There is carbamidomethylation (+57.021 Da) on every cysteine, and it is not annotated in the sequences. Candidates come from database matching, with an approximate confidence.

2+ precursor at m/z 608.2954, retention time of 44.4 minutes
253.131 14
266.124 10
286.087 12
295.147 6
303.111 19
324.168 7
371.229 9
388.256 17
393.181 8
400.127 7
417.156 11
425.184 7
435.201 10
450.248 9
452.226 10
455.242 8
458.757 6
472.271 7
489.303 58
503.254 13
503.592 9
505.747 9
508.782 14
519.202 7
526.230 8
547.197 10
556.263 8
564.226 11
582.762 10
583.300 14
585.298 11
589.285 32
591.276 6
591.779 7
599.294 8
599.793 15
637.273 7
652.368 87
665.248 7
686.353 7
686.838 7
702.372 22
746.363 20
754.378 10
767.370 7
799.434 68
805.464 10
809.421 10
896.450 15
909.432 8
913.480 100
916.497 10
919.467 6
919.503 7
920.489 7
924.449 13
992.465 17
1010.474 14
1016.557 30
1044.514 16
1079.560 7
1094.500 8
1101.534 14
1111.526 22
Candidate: NGMNFYTQLK [high]
Molecular formula: C54H82N14O16S; Theoretical neutral mass: 1214.5754 Da; Backbone bonds with an ion: 7 of 9; Precursor neutral mass: 1214.576 Da; Order not fixed by the main ion series: Q8-K10
Fragment ions: {"b3-NH3": 286.09, "b3": 303.11, "y3-NH3": 371.23, "y3": 388.26, "int. YTQ": 393.18, "b4-NH3": 400.13, "b4": 417.16, "int. NFY": 425.18, "y4": 489.30, "int. NFYT": 526.23, "b5-NH3": 547.20, "b5": 564.23, "precursor-H2O^2+": 599.29, "y5": 652.37, "y6": 799.43, "y7-NH3": 896.45, "y7": 913.48, "y8": 1044.51, "y9": 1101.53}

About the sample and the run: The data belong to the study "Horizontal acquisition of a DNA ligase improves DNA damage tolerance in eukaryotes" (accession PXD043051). Derived from Adineta vaga. Conditions of this sample: material: whole animal soluble protein extract. Proteins were cut into peptides with trypsin. The instrument was timsTOF Pro.